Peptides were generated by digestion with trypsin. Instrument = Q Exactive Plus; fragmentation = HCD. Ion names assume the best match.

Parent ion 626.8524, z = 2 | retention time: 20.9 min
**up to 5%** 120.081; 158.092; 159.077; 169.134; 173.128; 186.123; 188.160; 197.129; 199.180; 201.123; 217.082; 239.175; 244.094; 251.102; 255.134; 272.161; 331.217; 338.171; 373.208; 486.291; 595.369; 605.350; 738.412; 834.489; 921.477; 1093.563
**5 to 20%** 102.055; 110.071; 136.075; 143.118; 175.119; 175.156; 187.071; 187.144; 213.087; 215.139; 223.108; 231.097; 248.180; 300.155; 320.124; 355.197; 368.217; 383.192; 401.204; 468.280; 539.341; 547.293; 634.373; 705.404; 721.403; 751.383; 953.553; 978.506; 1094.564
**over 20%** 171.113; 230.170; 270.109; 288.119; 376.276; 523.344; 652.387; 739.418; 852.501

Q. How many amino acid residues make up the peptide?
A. Peptide length = 9 residues.

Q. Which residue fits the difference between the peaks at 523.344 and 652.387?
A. The spacing of 129.043 matches glutamate (E), whose residue mass is 129.043.

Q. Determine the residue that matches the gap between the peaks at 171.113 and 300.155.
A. That is a gap of 129.042, so it matches glutamate (E) (residue mass 129.043).

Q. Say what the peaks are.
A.
  376.276 y1 +K[+229.1629]
  523.344 y2 +F
  652.387 y3 +E
  739.418 y4 +S
  852.501 y5 +L
  953.553 y6 +T
  171.113 b2 +LG
  300.155 b3 +E
  401.204 b4 +T
  634.373 y3-H2O
  721.403 y4-H2O
  834.489 y5-H2O
  383.192 b4-H2O
  143.118 a2
  272.161 a3
  373.208 a4
  159.077 internal GE-CO
  173.128 internal LS-CO
  187.071 internal GE
  187.144 internal TL-CO
  197.129 internal TL-H2O
  201.123 internal LS
  213.087 internal ET-H2O
  215.139 internal TL
  217.082 internal SE
  231.097 internal ET
  270.109 internal GET-H2O
  288.119 internal GET
  102.055 imm. E
  120.081 imm. F
  230.170 intact tag

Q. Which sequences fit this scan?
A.
1. LGETLSEFK[+229.1629] [99%]